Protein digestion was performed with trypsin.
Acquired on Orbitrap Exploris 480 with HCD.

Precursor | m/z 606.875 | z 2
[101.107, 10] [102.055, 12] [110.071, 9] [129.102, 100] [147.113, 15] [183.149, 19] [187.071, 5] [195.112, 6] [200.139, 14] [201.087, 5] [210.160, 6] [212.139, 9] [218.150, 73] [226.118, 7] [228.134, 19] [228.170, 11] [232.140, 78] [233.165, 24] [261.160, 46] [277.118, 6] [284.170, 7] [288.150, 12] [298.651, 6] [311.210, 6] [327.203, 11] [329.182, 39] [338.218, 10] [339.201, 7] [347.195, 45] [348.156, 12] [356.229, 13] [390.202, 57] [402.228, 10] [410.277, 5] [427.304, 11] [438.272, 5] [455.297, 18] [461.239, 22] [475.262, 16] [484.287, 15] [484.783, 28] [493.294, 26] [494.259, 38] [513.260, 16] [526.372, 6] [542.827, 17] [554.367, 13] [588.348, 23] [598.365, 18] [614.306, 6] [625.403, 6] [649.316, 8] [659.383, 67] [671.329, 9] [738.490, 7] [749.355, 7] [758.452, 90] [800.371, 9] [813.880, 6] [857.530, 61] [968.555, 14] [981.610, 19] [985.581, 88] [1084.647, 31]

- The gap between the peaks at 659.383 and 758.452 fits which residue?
  Measured gap 99.069 versus residue mass 99.068: a match to valine (V).

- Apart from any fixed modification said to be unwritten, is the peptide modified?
  No modifications to list.

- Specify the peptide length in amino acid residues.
  Its length is 11 residues.

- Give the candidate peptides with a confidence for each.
  1) KVQVVALKDGR	99%

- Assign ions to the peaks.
  101.107: a1
200.139: internal-VQ-28
210.160: b2-18
228.134: internal-VQ
228.170: b2
232.140: y2
327.203: internal-VQV
338.218: b3-18
339.201: b3-17
356.229: b3
427.304: a4
438.272: b4-17
455.297: b4
475.262: y4
484.287: y9-18^2
484.783: y9-17^2
493.294: y9^2
526.372: a5
542.827: y10^2
554.367: b5
588.348: y5
598.365: precursor-17^2
625.403: b6
659.383: y6
738.490: b7
758.452: y7
968.555: y9-17
981.610: b9
985.581: y9
1084.647: y10
Further peaks fit a co-eluting peptide: RMPQTGEEAESPQKGDSWQHK, 4+, precursor 607.28. Ions: y1 147.113, y2 284.170, b2 288.150, b4 513.260, b5 614.306, b6 671.329, b7 800.371